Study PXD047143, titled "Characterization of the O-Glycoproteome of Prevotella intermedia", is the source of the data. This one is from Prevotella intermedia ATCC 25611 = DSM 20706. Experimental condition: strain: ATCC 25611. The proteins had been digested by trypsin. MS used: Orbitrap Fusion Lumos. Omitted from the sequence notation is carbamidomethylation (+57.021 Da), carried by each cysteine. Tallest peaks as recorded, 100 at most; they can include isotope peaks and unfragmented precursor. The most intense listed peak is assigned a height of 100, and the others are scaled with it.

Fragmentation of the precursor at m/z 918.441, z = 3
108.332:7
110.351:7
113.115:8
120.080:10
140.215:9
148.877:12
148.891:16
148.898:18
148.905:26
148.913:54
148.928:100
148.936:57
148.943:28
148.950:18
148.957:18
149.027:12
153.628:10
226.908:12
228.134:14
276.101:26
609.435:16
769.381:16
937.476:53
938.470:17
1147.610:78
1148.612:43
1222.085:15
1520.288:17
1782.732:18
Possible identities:
#1 LNNDDDVDGFIM(+15.99)QLPLPAHIDEQK (about even, 60%)
Peak labels: 120.080 -> F immonium, 228.134 -> b2, 769.381 -> y6, 937.476 -> y8, 1147.610 -> y10, 1148.612 -> y10+i